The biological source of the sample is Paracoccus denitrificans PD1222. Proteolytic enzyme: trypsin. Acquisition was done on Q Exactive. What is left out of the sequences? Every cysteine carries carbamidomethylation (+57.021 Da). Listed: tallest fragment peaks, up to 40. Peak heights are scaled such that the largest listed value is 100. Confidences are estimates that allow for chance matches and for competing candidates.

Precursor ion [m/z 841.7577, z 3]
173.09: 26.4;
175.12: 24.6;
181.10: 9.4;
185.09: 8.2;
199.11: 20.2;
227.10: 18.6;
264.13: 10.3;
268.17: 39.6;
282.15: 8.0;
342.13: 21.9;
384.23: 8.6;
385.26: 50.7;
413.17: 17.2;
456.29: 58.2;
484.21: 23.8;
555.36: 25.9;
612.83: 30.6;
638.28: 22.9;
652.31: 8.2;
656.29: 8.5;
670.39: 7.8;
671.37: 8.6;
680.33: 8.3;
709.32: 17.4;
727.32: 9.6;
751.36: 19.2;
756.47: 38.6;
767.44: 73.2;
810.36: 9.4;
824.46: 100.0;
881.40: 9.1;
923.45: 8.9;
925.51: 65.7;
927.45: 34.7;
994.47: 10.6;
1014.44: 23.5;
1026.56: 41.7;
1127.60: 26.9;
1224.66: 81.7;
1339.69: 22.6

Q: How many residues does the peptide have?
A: It has 26 residues.

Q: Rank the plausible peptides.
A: ATLPEDAAATATADPTTTGPDVAPLR
Certainty: secure, 99%

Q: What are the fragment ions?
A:
y8 824.46
y12 1224.66
y7 767.44
y9 925.51
y4 456.29
y3 385.26
y10 1026.56
b3-H2O 268.17
y12++ 612.83
y11 1127.60
b2 173.09
y5 555.36
y1 175.12
internal PEDAA 484.21
y13 1339.69
internal PED 342.13
internal PT 199.11
b8-H2O 751.36
internal PE 227.10
internal PEDA 413.17
internal PT-H2O 181.10
b10-H2O 923.45
y7++ 384.23
b7-H2O 680.33
y6 670.39

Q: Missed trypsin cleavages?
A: No missed sites.

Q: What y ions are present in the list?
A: y1, y3, y4, y5, y6, y7, y8, y9, y10, y11, y12 and y13.

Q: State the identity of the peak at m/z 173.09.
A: For m/z 173.09, the assignment is b2: the first 2 residues (AT), charge 1+.